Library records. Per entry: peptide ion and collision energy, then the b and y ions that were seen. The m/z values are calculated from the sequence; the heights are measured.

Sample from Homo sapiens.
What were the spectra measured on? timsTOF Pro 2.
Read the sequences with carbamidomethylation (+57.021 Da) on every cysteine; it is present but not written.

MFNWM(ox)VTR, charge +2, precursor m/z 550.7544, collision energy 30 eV
276.1666 29 y2
279.1162 24 b2
375.2350 44 y3
393.1591 56 b3
522.2704 78 y4
579.2384 34 b4
708.3497 100 y5
726.2738 6 b5
822.3927 91 y6
825.3422 20 b6
969.4611 30 y7

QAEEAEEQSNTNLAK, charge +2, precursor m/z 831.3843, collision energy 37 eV
329.1456 92 b3
331.2340 40 y3
445.2769 55 y4
458.1881 57 b4
529.2253 46 b5
546.3246 48 y5
658.2679 52 b6
660.3675 58 y6
747.3995 100 y7
787.3104 29 b7
875.4581 78 y8
915.3690 48 b8
1002.4011 45 b9
1004.5007 25 y9
1116.4440 44 b10
1133.5433 47 y10
1204.5804 35 y11
1217.4917 8 b11
1333.6230 16 y12
1444.6187 16 b13
1462.6656 40 y13
1515.6558 17 b14

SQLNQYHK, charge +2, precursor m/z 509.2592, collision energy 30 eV
216.0979 49 b2
284.1717 80 y2
443.2249 33 b4
447.2350 51 y3
571.2834 46 b5
575.2936 19 y4
689.3365 98 y5
802.4206 100 y6
871.4057 34 b7
930.4792 68 y7

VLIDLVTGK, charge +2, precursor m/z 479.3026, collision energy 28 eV
213.1598 12 b2
305.1819 19 y3
326.2438 15 b3
404.2504 22 y4
441.2708 10 b4
517.3344 11 y5
554.3548 11 b5
632.3614 94 y6
745.4454 100 y7
858.5295 10 y8

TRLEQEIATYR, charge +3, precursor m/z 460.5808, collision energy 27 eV
258.1561 4 b2
314.6743 18 b5(2+)
338.1823 10 y2
371.2401 6 b3
379.1956 11 b6(2+)
435.7376 10 b7(2+)
439.2299 31 y3
471.2562 11 b8(2+)
500.2827 31 b4
510.2671 100 y4
623.3511 31 y5
628.3413 22 b5
752.3937 24 y6
757.3839 60 b6
870.4680 8 b7
880.4523 2 y7
941.5051 8 b8
1042.5527 5 b9

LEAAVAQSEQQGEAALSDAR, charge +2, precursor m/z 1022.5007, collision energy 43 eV
361.1830 76 y3
385.2082 54 b4
448.2150 100 y4
484.2766 78 b5
555.3137 89 b6
561.2991 85 y5
632.3362 54 y6
683.3723 76 b7
703.3734 54 y7
770.4043 77 b8
889.4374 64 y9
899.4469 67 b9
1017.4960 58 y10
1027.5055 49 b10
1145.5546 30 y11
1155.5641 38 b11
1274.5972 61 y12
1341.6281 31 b13
1361.6292 14 y13
1412.6652 61 b14
1483.7023 88 b15
1489.6877 10 y14
1560.7249 57 y15
1596.7864 16 b16

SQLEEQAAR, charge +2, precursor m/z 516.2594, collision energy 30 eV
216.0979 15 b2
317.1932 21 y3
329.1819 13 b3
445.2518 13 y4
458.2245 15 b4
574.2944 34 y5
587.2672 4 b5
703.3369 100 y6
816.4210 61 y7

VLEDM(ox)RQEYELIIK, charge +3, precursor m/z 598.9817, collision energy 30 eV
260.1969 69 y2
518.2897 45 y8(2+)
596.3402 50 y9(2+)
615.4076 56 y5
655.2901 53 b10(2+)
669.8579 71 y10(2+)
711.8321 36 b11(2+)
727.3714 72 y11(2+)
768.3741 56 b12(2+)
778.4709 36 y6
791.8927 100 y12(2+)
824.9162 75 b13(2+)
848.4348 70 y13(2+)
1017.4670 39 b8
1422.6570 33 b11

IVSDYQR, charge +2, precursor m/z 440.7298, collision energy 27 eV
303.1775 9 y2
466.2408 11 y3
581.2678 10 y4
668.2998 100 y5
767.3682 27 y6

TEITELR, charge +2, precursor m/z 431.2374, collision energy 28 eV
231.0975 11 b2
288.2030 24 y2
344.1816 17 b3
417.2456 11 y3
518.2933 58 y4
631.3774 100 y5
760.4199 13 y6

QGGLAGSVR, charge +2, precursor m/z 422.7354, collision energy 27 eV
356.1928 22 b4
361.2194 31 y3
418.2408 55 y4
489.2780 100 y5
571.2834 29 b7
602.3621 22 y6
659.3835 25 y7
716.4050 49 y8